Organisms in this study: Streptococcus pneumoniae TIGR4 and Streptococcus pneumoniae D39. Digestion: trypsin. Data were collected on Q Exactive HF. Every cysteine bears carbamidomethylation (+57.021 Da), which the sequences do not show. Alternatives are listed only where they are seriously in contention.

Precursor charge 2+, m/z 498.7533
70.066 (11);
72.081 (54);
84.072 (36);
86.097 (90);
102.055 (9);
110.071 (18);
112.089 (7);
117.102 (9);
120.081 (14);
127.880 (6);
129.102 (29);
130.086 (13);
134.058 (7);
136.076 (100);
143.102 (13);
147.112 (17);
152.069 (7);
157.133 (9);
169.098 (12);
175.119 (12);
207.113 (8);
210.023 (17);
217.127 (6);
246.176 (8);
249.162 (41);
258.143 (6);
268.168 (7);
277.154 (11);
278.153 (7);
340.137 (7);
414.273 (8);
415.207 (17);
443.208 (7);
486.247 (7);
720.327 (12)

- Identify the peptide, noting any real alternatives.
  #1 LYAYAHMK [0.98]

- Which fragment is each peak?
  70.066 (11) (n/a);
72.081 (54) (n/a);
84.072 (36) (n/a);
86.097 (90) (immonium L/I);
102.055 (9) (n/a);
110.071 (18) (immonium H);
112.089 (7) (n/a);
117.102 (9) (n/a);
120.081 (14) (n/a);
127.880 (6) (n/a);
129.102 (29) (y1-H2O);
130.086 (13) (y1-NH3);
134.058 (7) (n/a);
136.076 (100) (immonium Y);
143.102 (13) (n/a);
147.112 (17) (y1);
152.069 (7) (n/a);
157.133 (9) (n/a);
169.098 (12) (n/a);
175.119 (12) (n/a);
207.113 (8) (n/a);
210.023 (17) (n/a);
217.127 (6) (n/a);
246.176 (8) (n/a);
249.162 (41) (a2);
258.143 (6) (n/a);
268.168 (7) (n/a);
277.154 (11) (b2);
278.153 (7) (y2);
340.137 (7) (n/a);
414.273 (8) (n/a);
415.207 (17) (y3);
443.208 (7) (n/a);
486.247 (7) (y4);
720.327 (12) (n/a)

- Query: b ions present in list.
  b2.